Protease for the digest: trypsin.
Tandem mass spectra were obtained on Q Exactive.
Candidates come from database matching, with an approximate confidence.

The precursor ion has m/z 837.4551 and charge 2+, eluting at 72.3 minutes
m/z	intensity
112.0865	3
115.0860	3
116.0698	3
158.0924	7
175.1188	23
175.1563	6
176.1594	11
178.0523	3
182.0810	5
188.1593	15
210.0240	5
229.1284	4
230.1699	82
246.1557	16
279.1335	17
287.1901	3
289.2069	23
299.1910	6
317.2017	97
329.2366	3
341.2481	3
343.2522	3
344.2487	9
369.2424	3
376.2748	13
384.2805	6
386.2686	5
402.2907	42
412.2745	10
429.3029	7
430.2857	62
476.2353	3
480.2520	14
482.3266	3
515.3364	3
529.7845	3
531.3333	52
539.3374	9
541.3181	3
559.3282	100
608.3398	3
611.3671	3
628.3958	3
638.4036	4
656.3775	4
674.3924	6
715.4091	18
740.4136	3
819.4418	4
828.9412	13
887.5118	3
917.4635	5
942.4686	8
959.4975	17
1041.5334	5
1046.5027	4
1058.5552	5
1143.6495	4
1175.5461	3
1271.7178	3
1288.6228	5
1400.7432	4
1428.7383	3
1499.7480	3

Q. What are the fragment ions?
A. 175.1188 -> y1 +R; 246.1557 -> y2 +A; 715.4091 -> y6; 917.4635 -> y8 +SD; 1046.5027 -> y9 +E; 1175.5461 -> y10 +E; 1288.6228 -> y11 +L; 386.2686 -> b1 +[+229.1629]-R; 628.3958 -> b3 +LE; 959.4975 -> b6 +ESD; 480.2520 -> b6^2; 1058.5552 -> b7 +V; 529.7845 -> b7^2; 1428.7383 -> b10 +LQE; 158.0924 -> y1-17; 229.1284 -> y2-17; 482.3266 -> b2-17; 611.3671 -> b3-17; 740.4136 -> b4-17; 942.4686 -> b6-17; 1041.5334 -> b7-17; 1400.7432 -> a10; 828.9412 -> precursor-17^2; 112.0865 -> imm R-17; 230.1699 -> whole tag

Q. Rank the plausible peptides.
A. [+229.1629]-RLEESDVLQEAR (99%)

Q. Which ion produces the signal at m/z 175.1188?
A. m/z 175.1188: y1, the last residue (R), charge 1+.

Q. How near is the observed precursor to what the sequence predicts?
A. m/z calculated: 837.4546. Resulting error: +0.6 ppm.